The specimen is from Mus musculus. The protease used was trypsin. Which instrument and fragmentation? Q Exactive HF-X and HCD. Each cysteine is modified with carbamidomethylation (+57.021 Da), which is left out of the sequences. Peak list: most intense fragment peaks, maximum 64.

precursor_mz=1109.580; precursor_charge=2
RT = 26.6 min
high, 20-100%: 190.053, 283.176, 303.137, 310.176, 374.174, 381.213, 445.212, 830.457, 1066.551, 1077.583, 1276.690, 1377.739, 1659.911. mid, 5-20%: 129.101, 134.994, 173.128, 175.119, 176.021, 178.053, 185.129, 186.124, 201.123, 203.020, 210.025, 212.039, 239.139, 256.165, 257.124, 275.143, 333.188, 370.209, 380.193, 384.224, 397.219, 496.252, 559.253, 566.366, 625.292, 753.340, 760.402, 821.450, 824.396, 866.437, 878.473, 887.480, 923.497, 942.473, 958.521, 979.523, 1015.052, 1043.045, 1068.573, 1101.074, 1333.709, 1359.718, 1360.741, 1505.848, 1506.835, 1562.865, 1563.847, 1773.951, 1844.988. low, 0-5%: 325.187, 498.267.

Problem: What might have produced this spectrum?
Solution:
- [Acetyl]-M[Oxidation]LAANPGKTPISLLQEYGTR: 99%

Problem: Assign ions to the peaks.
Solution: {"internal-IS-CO": 173.13, "y1": 175.12, "internal-LA": 185.13, "internal-GK": 186.12, "b1": 190.05, "internal-IS": 201.12, "b2-CH4SO": 239.14, "internal-LAA": 256.17, "internal-AAN": 257.12, "a2": 275.14, "internal-PGK": 283.18, "b2": 303.14, "b3-CH4SO": 310.18, "y3": 333.19, "internal-LAAN": 370.21, "b3": 374.17, "b4-CH4SO": 381.21, "internal-PGKT": 384.22, "internal-NPGK": 397.22, "b4": 445.21, "y4": 496.25, "b5": 559.25, "y5": 625.29, "y15-H2O(2+)": 821.45, "b8-NH3": 824.40, "y15(2+)": 830.46, "y7": 866.44, "y16-H2O(2+)": 878.47, "y16(2+)": 887.48, "b9": 942.47, "y18(2+)": 958.52, "y8": 979.52, "y19(2+)": 1015.05, "y9": 1066.55, "p-CH4SO(2+)": 1077.58, "p-NH3(2+)": 1101.07, "y11": 1276.69, "y12-H2O": 1359.72, "y12": 1377.74, "y14": 1562.87, "y15": 1659.91, "y16": 1773.95, "y17": 1844.99}

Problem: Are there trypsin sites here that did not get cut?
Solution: No cut occurred after K8, so the count is 1.